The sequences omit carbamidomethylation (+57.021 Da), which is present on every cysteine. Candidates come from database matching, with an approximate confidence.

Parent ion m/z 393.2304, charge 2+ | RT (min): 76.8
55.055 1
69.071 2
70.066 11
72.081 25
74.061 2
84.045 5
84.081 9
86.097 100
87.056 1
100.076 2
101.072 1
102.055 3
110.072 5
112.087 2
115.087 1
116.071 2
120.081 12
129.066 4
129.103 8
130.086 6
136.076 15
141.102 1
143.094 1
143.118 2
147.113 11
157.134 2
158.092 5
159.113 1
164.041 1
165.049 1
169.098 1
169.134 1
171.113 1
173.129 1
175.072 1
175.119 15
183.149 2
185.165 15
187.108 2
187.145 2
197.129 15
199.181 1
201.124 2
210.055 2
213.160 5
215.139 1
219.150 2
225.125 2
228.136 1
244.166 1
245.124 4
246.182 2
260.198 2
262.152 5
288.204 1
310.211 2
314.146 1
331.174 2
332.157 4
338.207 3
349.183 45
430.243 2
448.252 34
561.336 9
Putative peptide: [Gln->pyro-Glu]-QIIVSSR
How sure: 98%
PTMs: cyclisation to pyroglutamate on the N-terminus | Explained intensity: 71% | Cleavages seen: 5 of 6 | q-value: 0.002 | Precursor neutral mass: 784.446 Da
Marked peaks: y1 (175.119); y2 (262.152); y3 (349.183); y4 (448.252); y5 (561.336); b2 (225.125); b3 (338.207); y1-NH3 (158.092); y2-NH3 (245.124); y3-H2O (331.174); y3-NH3 (332.157); y4-H2O (430.243); a1 (84.045); a2 (197.129); a3 (310.211); internal VS-CO (159.113); internal VS-H2O (169.098); internal SS (175.072); internal IV-CO (185.165); internal VS (187.108); internal IV (213.160); Imm-V (72.081); Imm-L/I (86.097); Imm-Q (101.072); Imm-R-NH3 (112.087)

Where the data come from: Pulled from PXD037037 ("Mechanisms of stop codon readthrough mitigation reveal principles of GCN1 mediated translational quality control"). Species listed for the study: Caenorhabditis elegans and Homo sapiens. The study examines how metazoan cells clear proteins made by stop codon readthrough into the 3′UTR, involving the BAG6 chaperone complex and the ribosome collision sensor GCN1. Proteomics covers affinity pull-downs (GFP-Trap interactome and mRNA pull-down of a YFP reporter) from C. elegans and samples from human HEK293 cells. Digestion of the proteins employed trypsin. Data were collected with HCD fragmentation on Q Exactive HF.